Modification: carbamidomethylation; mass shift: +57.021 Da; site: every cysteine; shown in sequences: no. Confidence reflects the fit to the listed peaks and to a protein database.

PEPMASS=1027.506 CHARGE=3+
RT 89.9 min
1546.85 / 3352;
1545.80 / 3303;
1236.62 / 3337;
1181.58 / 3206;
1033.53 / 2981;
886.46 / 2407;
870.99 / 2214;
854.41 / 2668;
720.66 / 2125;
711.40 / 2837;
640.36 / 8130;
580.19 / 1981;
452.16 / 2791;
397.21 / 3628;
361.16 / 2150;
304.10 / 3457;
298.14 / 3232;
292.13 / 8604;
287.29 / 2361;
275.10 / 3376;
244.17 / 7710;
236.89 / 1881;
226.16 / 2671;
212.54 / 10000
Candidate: YQCVK(+42.01)LNDGHFMPVLGFGTYAPAEVPK - 90%
Modifications: acetylation on K5
Molecular formula: C142H210N34O39S2
Monoisotopic mass: 3079.4936 Da
Matched intensity: 51%
Backbone bonds with an ion: 6 of 26
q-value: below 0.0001
Neutral mass: 3079.496 Da
Fragment assignments: 226.16 is y2-H2O | 244.17 is y2 | 275.10 is b2-NH3 | 292.13 is b2 | 298.14 is int. PAE | 397.21 is int. PAEV | 452.16 is b3 | 640.36 is y6 | 711.40 is y7 | 1236.62 is y12

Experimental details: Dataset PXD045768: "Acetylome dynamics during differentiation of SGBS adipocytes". Derived from Homo sapiens. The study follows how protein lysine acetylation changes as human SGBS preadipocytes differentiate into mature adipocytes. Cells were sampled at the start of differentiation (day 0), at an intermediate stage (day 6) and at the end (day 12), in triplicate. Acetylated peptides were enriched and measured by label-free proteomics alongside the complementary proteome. Recorded for this sample: strain: SGBS; material: differentiating adipocytes (cells); treatment: adipogenic differentiation; extract: acetyl-lysine immunoaffinity enriched peptides. Cleavage enzyme: trypsin. Recorded on Q Exactive HF.